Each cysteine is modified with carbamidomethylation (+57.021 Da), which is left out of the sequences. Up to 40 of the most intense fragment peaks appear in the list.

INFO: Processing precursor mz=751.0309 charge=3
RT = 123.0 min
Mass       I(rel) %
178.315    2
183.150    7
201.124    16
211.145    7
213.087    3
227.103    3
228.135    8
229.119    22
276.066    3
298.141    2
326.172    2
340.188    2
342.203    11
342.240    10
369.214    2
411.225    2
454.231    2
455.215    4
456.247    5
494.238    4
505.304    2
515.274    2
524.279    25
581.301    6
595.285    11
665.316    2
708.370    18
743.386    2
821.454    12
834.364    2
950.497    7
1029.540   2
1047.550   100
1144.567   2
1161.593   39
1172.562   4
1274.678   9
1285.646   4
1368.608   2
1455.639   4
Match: DCLGCVHPISTQSPDLEPIL (0.90)
Theoretical neutral mass: 2250.0661 Da
Precursor error: +2.1 ppm
Explained intensity: 6%
Bond coverage: 5 of 19
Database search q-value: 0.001
Protein's organism: Homo sapiens
Measured neutral mass: 2250.071 Da
Peaks accounted for: 276.066: b2 | 342.240: y3 | 834.364: b15(2+) | 1368.608: b12 | 1455.639: b13
Probable second peptide in the scan: DIINPEIITRDGF (2+), giving 229.119: b2 | 342.203: b3 | 456.247: b4 | 494.238: y4 | 595.285: y5 | 708.370: y6 | 821.454: y7 | 950.497: y8 | 1047.550: y9 | 1161.593: y10 | 1274.678: y11

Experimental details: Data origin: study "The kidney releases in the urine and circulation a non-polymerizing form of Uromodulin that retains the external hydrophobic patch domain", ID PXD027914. In terms of species, the sample is from Homo sapiens. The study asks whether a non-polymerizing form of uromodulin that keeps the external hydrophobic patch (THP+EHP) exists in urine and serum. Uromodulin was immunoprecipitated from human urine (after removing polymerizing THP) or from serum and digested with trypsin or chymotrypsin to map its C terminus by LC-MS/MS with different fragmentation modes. Sample conditions: method: Orbitrap Fusion Lumos, chymotrypsin digest, EThcD. Enzyme: chymotrypsin. Fragmentation: HCD.